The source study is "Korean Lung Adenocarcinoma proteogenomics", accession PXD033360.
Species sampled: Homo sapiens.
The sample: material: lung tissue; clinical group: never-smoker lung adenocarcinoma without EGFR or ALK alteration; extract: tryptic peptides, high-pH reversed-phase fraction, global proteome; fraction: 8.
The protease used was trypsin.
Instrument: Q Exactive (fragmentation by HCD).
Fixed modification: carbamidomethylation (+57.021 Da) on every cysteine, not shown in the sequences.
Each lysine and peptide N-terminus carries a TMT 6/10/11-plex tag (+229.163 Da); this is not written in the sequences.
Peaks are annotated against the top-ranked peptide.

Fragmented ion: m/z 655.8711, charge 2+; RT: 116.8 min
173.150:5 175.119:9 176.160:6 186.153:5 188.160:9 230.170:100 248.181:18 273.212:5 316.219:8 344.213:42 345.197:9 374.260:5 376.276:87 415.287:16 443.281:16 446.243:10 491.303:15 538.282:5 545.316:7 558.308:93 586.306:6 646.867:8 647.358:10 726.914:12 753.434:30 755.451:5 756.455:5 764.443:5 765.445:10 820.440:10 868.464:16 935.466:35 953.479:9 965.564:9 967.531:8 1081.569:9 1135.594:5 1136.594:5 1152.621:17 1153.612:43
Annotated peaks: 376.276 = y1; 491.303 = y2; 753.434 = y4; 868.464 = y5; 967.531 = y6; 344.213 = b1; 443.281 = b2; 558.308 = b3; 820.440 = b5; 935.466 = b6; 316.219 = a1; 415.287 = a2; 646.867 = parent-H2O++; 647.358 = parent-NH3++; 230.170 = whole tag
Sequence: NVDVYDK (confidence 98%)
Formula: C53[13C]8H97N11[15N]2O18; Theoretical neutral mass: 1309.7284 Da; Precursor mass error: -0.5 ppm; Source protein: Eukaryotic translation initiation factor 4 gamma 2 (EIF4G2, P78344); Protein positions: 181-187; Organism: Homo sapiens; Observed mass: 1309.728 Da; Order not fixed by the main ion series: V4-Y5